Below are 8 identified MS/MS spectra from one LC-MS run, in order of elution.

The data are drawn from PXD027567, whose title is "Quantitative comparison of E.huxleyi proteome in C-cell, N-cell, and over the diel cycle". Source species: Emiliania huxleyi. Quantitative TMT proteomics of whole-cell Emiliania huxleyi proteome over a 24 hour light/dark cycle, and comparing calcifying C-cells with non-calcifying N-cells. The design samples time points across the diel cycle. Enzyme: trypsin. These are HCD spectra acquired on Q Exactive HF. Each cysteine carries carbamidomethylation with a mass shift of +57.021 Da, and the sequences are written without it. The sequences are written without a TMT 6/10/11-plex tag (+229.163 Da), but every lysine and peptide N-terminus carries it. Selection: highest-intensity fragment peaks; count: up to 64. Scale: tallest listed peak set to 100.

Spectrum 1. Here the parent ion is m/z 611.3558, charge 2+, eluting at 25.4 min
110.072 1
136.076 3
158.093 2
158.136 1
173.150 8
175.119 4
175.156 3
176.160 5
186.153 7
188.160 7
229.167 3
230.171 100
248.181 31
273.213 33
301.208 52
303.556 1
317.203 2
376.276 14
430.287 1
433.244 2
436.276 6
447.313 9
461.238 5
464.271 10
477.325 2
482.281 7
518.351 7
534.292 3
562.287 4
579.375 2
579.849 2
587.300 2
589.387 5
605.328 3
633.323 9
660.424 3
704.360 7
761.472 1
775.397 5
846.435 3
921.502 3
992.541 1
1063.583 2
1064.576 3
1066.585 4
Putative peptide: ACTAAAAK, confident
Monoisotopic mass: 1220.6953 Da | Error: +1.4 ppm
Annotated peaks: y1+ 376.276, y2+ 447.313, y3+ 518.351, y4+ 589.387, y5+ 660.424, y6+ 761.472, y7+ 921.502, b1+ 301.208, b2+ 461.238, b3+ 562.287, b4+ 633.323, b5+ 704.360, b6+ 775.397, b7+ 846.435, y2-NH3+ 430.287, a1+ 273.213, a2+ 433.244, a3+ 534.292, a4+ 605.328, whole tag 230.171

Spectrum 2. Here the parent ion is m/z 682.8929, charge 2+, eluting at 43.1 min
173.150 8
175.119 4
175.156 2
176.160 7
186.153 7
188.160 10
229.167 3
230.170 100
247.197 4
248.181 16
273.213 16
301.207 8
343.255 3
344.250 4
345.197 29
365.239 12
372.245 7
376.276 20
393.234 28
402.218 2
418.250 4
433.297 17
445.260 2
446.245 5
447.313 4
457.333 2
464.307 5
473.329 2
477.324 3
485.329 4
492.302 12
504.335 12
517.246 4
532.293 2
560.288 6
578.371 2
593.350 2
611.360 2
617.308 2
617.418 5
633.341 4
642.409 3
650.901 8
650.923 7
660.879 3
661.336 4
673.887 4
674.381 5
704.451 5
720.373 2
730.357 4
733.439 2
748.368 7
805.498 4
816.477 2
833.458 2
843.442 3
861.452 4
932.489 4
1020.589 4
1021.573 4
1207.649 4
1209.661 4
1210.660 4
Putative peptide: DTNTSLAGK, confident
Monoisotopic mass: 1363.7713 Da | Error: -0.0 ppm
Annotated peaks: y1+ 376.276, y2+ 433.297, y3+ 504.335, y4+ 617.418, y5+ 704.451, y6+ 805.498, y8+ 1020.589, b1+ 345.197, b2+ 446.245, b3+ 560.288, b4+ 661.336, b5+ 748.368, b6+ 861.452, b7+ 932.489, b5-H2O+ 730.357, b6-H2O+ 843.442, a2+ 418.250, a3+ 532.293, a4+ 633.341, a5+ 720.373, a6+ 833.458, precursor-H2O++ 673.887, precursor-NH3++ 674.381, whole tag 230.170

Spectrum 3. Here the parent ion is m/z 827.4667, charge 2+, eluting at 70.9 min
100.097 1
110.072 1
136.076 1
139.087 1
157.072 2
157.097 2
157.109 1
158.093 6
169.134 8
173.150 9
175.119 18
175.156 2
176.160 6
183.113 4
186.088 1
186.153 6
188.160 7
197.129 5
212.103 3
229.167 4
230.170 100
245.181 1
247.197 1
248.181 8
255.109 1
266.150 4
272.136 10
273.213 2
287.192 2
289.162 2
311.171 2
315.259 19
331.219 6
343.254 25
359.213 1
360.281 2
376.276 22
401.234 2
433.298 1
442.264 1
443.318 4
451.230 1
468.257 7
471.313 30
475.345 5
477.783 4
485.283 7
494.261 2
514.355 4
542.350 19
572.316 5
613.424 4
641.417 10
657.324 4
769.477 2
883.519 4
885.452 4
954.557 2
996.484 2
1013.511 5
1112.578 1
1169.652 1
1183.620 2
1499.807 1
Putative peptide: LQAVQNAQSPVNR, confident
Monoisotopic mass: 1652.9161 Da | Error: +1.7 ppm
Annotated peaks: y1+ 175.119, y2+ 289.162, y4+ 485.283, y5+ 572.316, y8+ 885.452, y9+ 1013.511, y10+ 1112.578, y11+ 1183.620, b1+ 343.254, b2+ 471.313, b3+ 542.350, b4+ 641.417, b5+ 769.477, b6+ 883.519, b7+ 954.557, b9+ 1169.652, y1-H2O+ 157.109, y1-NH3+ 158.093, y2-NH3+ 272.136, y4-NH3+ 468.257, y9-NH3+ 996.484, a1+ 315.259, a2+ 443.318, a3+ 514.355, a4+ 613.424, int(PV-CO) 169.134, int(NA) 186.088, int(PV) 197.129, int(PVN) 311.171, whole tag 230.170

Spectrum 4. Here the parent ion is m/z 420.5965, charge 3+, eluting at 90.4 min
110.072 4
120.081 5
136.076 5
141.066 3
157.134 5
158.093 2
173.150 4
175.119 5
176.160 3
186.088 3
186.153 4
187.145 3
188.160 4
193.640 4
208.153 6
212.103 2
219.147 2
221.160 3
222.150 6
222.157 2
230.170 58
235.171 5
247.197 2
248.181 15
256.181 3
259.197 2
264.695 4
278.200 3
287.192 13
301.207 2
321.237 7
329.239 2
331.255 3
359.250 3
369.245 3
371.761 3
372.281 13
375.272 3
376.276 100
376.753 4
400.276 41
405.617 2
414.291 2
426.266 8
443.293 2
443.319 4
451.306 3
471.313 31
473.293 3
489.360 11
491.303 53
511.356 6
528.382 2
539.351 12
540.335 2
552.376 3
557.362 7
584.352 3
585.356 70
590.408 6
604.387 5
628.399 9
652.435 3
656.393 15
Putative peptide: GLANAIDK, confident
Monoisotopic mass: 1258.7651 Da | Error: +2.1 ppm
Annotated peaks: y1+ 376.276, y2+ 491.303, y3+ 604.387, b1+ 287.192, b2+ 400.276, b3+ 471.313, b4+ 585.356, b5+ 656.393, y1-NH3+ 359.250, y2-H2O+ 473.293, a1+ 259.197, a2+ 372.281, a3+ 443.319, a4+ 557.362, a5+ 628.399, int(AN-CO) 158.093, int(AN) 186.088, whole tag 230.170

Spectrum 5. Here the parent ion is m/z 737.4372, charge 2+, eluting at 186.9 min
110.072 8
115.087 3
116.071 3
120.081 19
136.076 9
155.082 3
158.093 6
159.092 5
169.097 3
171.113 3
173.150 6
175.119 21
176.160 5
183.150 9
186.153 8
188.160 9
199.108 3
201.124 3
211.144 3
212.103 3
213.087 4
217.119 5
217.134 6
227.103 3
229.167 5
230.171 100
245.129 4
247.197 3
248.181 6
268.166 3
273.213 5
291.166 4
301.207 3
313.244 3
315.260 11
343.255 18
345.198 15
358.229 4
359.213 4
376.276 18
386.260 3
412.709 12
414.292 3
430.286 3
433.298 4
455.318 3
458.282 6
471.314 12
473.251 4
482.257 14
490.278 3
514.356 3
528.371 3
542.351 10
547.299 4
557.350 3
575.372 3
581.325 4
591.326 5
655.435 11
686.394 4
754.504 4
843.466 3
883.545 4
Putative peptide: LQALVETPFAR, confident
Monoisotopic mass: 1472.8554 Da | Error: +3.0 ppm
Annotated peaks: y1+ 175.119, y4+ 490.278, y5+ 591.326, b1+ 343.255, b2+ 471.314, b3+ 542.351, b4+ 655.435, b5+ 754.504, b6+ 883.545, y1-NH3+ 158.093, y4-NH3+ 473.251, a1+ 315.260, a3+ 514.356, immonium F 120.081, whole tag 230.171

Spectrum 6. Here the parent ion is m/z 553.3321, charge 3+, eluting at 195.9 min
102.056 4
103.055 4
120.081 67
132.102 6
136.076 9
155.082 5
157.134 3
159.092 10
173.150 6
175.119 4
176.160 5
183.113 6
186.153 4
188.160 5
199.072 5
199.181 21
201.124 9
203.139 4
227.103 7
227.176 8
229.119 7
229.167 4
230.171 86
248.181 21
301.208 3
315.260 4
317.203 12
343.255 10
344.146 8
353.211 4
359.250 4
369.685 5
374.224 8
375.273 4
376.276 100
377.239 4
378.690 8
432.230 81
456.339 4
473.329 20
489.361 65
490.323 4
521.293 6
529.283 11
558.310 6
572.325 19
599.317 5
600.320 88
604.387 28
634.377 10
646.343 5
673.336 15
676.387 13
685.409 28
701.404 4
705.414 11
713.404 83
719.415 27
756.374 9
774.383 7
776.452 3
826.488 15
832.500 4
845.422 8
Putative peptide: SDPALLIDDLK, confident
Monoisotopic mass: 1656.9704 Da | Error: +2.5 ppm
Annotated peaks: y1+ 376.276, y2+ 489.361, y3+ 604.387, y4+ 719.415, y5+ 832.500, y8+++ 377.239, b1+ 317.203, b2+ 432.230, b3+ 529.283, b4+ 600.320, b5+ 713.404, b6+ 826.488, y1-NH3+ 359.250, y4-H2O+ 701.404, a4+ 572.325, a5+ 685.409, int(LL-CO) 199.181, int(ID-CO) 201.124, int(LL) 227.176, int(ID) 229.119, int(IDD) 344.146, whole tag 230.171

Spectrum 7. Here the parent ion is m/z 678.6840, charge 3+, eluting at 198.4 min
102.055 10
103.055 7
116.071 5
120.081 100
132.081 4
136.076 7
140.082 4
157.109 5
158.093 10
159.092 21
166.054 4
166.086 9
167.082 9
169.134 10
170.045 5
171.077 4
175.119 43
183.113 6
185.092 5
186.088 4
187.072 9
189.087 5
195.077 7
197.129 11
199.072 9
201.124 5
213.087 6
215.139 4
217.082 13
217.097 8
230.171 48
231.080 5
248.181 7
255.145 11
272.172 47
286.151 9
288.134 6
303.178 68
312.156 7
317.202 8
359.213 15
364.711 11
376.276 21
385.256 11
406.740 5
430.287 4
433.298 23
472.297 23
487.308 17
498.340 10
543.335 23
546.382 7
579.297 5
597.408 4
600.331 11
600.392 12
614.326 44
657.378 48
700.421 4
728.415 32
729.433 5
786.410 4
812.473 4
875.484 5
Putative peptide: ELANAFSELTDPVDQR, confident
Monoisotopic mass: 2033.0268 Da | Error: +1.6 ppm
Annotated peaks: y1+ 175.119, y2+ 303.178, y5+ 614.326, b1+ 359.213, b2+ 472.297, b3+ 543.335, b4+ 657.378, b5+ 728.415, b6+ 875.484, y1-H2O+ 157.109, y1-NH3+ 158.093, y2-NH3+ 286.151, a5+ 700.421, int(PV-CO) 169.134, int(DP-CO) 185.092, int(AN) 186.088, int(SE-CO) 189.087, int(PV) 197.129, int(SE-H2O) 199.072, int(DP) 213.087, int(LT) 215.139, int(SE) 217.082, int(DPV) 312.156, immonium E 102.055, immonium F 120.081, whole tag 230.171

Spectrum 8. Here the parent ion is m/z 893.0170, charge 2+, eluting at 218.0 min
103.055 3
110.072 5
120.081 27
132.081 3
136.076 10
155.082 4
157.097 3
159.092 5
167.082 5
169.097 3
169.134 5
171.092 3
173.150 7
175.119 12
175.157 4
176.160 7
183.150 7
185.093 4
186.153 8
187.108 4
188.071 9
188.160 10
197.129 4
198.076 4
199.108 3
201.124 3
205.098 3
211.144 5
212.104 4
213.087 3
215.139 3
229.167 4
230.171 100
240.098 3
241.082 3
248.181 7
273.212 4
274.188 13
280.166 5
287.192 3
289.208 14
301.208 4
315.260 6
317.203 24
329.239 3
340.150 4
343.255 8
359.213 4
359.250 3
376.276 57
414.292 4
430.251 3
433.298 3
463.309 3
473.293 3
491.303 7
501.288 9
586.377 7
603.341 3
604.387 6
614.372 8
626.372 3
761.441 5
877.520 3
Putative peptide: SPSLFFSSVLDK, confident
Monoisotopic mass: 1784.0126 Da | Error: +3.8 ppm
Annotated peaks: y1+ 376.276, y2+ 491.303, y3+ 604.387, y6+ 877.520, b1+ 317.203, b3+ 501.288, b4+ 614.372, b5+ 761.441, y1-NH3+ 359.250, y3-H2O+ 586.377, a1+ 289.208, a3+ 473.293, immonium F 120.081, whole tag 230.171